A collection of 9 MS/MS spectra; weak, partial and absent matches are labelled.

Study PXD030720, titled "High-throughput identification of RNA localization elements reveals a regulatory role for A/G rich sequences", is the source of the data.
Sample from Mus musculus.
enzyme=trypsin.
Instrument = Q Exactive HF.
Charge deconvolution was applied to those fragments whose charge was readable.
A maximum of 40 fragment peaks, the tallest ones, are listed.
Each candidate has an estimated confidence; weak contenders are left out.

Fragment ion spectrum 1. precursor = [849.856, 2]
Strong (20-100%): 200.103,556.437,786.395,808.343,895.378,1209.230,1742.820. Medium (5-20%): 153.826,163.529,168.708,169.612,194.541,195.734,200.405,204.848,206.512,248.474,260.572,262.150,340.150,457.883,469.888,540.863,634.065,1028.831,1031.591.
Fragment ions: {"200.103": "b2", "808.343": "y8", "895.378": "y9", "262.150": "y2"}
Possible sequences:
1) AQLDSDSSSGSASEDSR: fairly confident, 90%

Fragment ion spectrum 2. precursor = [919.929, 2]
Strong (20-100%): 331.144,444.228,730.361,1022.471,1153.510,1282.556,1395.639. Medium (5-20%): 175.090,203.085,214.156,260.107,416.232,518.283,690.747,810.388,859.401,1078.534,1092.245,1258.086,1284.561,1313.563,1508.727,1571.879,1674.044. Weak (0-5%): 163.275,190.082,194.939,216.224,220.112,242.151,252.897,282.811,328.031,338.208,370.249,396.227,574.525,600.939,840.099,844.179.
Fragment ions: {"331.144": "b3", "730.361": "y6", "1395.639": "y11", "1282.556": "y10", "444.228": "b4", "1022.471": "y8", "1153.510": "y9", "1508.727": "y12", "203.085": "b2", "810.388": "y13-NH3 2+", "518.283": "y4", "416.232": "a4", "175.090": "a2", "214.156": "int(QI-CO)", "260.107": "int(MQ)", "859.401": "y7", "242.151": "int(QI)"}
Possible sequences:
1) AMQIIEMYEPDEELK: confident, 99%

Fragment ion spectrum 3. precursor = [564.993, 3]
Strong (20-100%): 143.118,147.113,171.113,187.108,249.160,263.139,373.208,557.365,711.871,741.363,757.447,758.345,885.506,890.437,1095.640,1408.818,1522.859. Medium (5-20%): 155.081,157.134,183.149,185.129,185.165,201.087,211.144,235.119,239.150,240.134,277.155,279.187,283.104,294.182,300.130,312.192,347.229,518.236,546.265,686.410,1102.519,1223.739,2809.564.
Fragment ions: {"557.365": "y5", "143.118": "a2", "1095.640": "y11", "1522.859": "y15", "757.447": "y7", "885.506": "y9", "147.113": "y1", "171.113": "b2", "1408.818": "y14", "300.130": "int(NGQ)", "347.229": "y3", "1223.739": "y12", "312.192": "int(PIT)", "201.087": "int(AE)", "183.149": "int(PL-CO)", "686.410": "y6", "294.182": "int(PIT-H2O)", "279.187": "y5 2+", "211.144": "int(PL)"}
Possible sequences:
1) GLNGQKPLGAAEPITVK: confident, 99%

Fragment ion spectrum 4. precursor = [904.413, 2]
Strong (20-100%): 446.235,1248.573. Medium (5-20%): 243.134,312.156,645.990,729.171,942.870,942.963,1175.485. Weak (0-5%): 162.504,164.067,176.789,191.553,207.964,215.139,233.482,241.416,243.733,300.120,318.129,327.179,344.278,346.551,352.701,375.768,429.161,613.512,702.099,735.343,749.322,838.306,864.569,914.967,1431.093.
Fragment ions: {"1248.573": "y12", "446.235": "y4", "312.156": "b3-H2O", "243.134": "b2", "735.343": "y7", "318.129": "int(SET)", "215.139": "a2", "300.120": "int(SET-H2O)"}
Possible sequences:
1) IESETPVDMAASMPSSR: fairly confident, 90%

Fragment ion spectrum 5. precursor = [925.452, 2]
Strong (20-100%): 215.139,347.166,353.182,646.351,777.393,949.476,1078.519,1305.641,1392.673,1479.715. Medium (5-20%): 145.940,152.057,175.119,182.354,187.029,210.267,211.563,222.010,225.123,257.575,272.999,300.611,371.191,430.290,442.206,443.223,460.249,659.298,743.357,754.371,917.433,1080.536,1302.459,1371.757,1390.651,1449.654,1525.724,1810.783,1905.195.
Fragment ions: {"1078.519": "y10", "949.476": "y9", "1479.715": "y14", "646.351": "y6", "777.393": "y7", "1305.641": "y12", "1392.673": "y13", "347.166": "y3", "215.139": "a2", "353.182": "b3-H2O", "754.371": "b7-H2O", "371.191": "b3", "175.119": "y1", "1390.651": "b13", "460.249": "y4", "659.298": "b6", "443.223": "y4-NH3", "225.123": "b2-H2O"}
Possible sequences:
1) EIQSSNLETAMSVIGDR: confident, 99%

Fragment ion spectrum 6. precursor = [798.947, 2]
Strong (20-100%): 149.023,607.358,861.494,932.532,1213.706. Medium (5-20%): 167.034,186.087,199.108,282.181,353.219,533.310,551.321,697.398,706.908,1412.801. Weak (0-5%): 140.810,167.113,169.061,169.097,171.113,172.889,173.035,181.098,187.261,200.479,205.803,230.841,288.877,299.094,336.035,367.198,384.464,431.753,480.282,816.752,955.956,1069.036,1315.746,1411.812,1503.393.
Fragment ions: {"861.494": "y9", "1213.706": "y13", "607.358": "y13 2+", "932.532": "y10", "199.108": "int(PT)", "186.087": "b2", "353.219": "int(PALA)", "551.321": "int(PTPALA)", "282.181": "int(PAL)", "697.398": "y15-H2O 2+", "533.310": "int(PAPAPV)", "169.061": "b2-NH3", "1411.812": "y15", "171.113": "int(PT-CO)", "367.198": "int(PTPA)", "480.282": "int(PTPAL)", "181.098": "int(PT-H2O)", "169.097": "int(PA)"}
Possible sequences:
1) GQPTPALAPGPAPAPVR: fairly confident, 90%

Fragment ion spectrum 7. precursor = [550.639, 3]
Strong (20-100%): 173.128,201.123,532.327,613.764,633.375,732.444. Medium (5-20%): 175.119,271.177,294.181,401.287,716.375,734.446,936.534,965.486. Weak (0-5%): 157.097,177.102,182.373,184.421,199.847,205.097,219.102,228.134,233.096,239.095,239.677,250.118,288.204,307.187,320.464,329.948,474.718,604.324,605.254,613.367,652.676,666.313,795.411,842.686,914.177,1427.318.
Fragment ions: {"633.375": "y5", "173.128": "a2", "532.327": "y4", "201.123": "b2", "732.444": "y6", "401.287": "y3", "175.119": "y1", "936.534": "y8", "271.177": "y2-NH3", "177.102": "int(GF-CO)", "288.204": "y2", "228.134": "int(IN)", "205.097": "int(GF)", "233.096": "int(TM)"}
Possible sequences:
1) SLINSQAGFVTMILR: confident, 99%

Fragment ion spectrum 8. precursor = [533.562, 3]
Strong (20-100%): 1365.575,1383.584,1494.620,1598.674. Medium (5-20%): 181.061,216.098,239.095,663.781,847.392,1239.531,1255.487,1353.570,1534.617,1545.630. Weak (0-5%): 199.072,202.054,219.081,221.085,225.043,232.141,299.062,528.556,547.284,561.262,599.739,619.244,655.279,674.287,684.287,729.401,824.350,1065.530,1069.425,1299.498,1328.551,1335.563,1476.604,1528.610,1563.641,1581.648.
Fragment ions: {"1383.584": "y12", "1598.674": "prec", "1494.620": "y13-NH3", "1365.575": "y12-H2O", "216.098": "b2", "199.072": "b2-NH3", "655.279": "b12 2+"}
Possible sequences:
1) SQVDGPSEHEDQDR: tentative, 45%
2) something unlisted: tentative, 55%

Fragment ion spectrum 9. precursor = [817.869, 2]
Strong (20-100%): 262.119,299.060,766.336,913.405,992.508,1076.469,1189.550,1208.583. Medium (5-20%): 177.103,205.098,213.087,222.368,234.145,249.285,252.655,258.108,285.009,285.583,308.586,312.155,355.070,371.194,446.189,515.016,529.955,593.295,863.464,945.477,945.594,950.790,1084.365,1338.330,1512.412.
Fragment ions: {"1076.469": "y8", "913.405": "y7", "1189.550": "y9", "766.336": "y6", "446.189": "b4", "371.194": "int(QEL)"}
Possible sequences:
1) STQELYFYDDTPR: fairly confident, 90%